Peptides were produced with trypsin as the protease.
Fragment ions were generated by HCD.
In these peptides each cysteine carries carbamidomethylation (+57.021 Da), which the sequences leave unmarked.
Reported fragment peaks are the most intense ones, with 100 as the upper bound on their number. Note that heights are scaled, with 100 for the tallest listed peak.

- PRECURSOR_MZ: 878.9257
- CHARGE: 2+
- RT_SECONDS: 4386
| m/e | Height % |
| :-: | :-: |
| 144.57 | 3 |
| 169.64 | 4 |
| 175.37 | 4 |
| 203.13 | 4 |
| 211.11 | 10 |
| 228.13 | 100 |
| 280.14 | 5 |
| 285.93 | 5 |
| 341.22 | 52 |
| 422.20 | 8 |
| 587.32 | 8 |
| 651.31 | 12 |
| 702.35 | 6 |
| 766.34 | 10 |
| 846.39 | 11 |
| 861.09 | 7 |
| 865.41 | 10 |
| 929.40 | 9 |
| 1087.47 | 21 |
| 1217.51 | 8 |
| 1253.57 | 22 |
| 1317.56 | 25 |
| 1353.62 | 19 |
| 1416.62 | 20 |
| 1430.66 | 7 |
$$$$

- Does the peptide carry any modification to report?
  Yes, the peptide has oxidation on M14.

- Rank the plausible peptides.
  VQIVTESAYDTQGM[Oxidation]AK (very strong)

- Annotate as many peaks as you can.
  [(211.11, "b2-NH3"), (228.13, "b2"), (341.22, "b3"), (422.20, "y4"), (587.32, "y6-CH4SO"), (651.31, "y6"), (702.35, "y7-CH4SO"), (766.34, "y7"), (865.41, "y8-CH4SO"), (929.40, "y8"), (1087.47, "y10"), (1253.57, "y12-CH4SO"), (1317.56, "y12"), (1416.62, "y13")]

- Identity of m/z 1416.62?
  The m/z 1416.62 peak is y13, meaning the last 13 residues (VTESAYDTQGMAK), charge 1+.

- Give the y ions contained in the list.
  y4, y6, y7, y8, y10, y12 and y13.

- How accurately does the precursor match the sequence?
  Using the theoretical m/z of 878.9247, one obtains an error of +1.1 ppm.